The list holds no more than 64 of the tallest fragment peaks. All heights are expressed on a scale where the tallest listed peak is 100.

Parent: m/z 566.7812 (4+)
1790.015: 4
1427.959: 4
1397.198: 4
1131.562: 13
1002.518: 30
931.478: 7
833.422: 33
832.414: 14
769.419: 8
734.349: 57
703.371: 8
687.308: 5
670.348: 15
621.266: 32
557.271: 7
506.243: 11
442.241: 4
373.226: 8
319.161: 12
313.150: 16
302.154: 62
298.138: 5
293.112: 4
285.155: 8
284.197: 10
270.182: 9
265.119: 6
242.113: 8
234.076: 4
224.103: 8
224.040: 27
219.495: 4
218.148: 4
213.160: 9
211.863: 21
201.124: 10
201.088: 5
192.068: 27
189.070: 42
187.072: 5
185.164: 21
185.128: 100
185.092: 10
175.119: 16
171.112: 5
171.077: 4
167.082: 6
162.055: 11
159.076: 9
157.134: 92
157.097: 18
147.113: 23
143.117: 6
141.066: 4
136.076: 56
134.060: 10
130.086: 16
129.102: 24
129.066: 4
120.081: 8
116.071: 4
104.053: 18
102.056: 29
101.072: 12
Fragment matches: 102.056 [imm. E]; 129.102 [y1-H2O]; 130.086 [y1-NH3]; 136.076 [imm. Y]; 147.113 [y1]; 157.134 [a2]; 185.128 [b2]; 224.103 [internal-PSG-H2O]; 242.113 [internal-PSG]; 284.197 [b3]; 313.150 [internal-PSGA]; 319.161 [y3]; 442.241 [internal-LRDG]; 703.371 [y6]; 832.414 [y7]; 931.478 [y8]; 1002.518 [y9]; 1131.562 [y10]
What it could be: {"ALVPSGASTGEYEAVELRDGDK": "highly likely, 90%"}
PTMs: none; Elemental formula: C96H154N26O37; Calculated mass: 2263.0968 Da; Mass error: -0.5 ppm; Intensity explained: 44%; Bond coverage: 9 of 21; Source protein: Enolase (eno, P37869); Location: 35-56; Observed mass: 2263.096 Da; Residues whose order the peaks leave open: A1-L2, P4-Y12, L17-D19, G20-D21

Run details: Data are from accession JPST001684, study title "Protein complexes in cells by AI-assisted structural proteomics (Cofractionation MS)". Sample from Bacillus subtilis subsp. subtilis str. 168. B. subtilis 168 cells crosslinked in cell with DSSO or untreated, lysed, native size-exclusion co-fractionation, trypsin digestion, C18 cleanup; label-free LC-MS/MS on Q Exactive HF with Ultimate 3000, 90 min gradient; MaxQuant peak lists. Sample conditions: strain: 168. Digestion: trypsin.